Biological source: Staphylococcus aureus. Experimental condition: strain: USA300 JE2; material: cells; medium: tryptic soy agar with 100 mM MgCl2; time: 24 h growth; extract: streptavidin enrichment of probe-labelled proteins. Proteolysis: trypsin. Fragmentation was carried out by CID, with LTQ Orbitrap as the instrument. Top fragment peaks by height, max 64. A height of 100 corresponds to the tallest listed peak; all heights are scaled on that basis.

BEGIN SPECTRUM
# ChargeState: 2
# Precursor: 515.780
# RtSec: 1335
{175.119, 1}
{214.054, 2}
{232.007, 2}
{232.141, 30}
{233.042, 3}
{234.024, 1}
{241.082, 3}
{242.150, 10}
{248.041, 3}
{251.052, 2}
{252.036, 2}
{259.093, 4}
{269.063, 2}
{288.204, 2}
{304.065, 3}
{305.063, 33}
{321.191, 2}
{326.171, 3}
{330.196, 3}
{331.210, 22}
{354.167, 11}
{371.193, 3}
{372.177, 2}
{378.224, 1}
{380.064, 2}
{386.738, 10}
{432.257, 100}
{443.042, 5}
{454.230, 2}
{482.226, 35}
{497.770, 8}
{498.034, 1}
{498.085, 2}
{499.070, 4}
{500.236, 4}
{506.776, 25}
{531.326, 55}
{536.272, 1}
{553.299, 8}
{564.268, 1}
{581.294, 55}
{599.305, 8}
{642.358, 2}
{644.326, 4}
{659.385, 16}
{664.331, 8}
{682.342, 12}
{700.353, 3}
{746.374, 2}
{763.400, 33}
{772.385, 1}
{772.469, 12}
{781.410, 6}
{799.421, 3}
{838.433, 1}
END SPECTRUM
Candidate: EELSLAGVGR
Conf.: likely
Ions assigned: 232.141 (y2); 506.776 (precursor-H2O(2+)); 331.210 (y3); 659.385 (y7); 682.342 (b7-H2O); 772.469 (y8); 354.167 (b3-H2O); 386.738 (y8(2+)); 242.150 (LAG internal); 781.410 (b8-H2O); 259.093 (b2); 330.196 (y7(2+)); 799.421 (b8); 700.353 (b7); 241.082 (b2-H2O); 372.177 (b3); 321.191 (y7-H2O(2+)); 642.358 (y7-NH3); 378.224 (y8-NH3(2+)); 838.433 (b9-H2O); 175.119 (y1)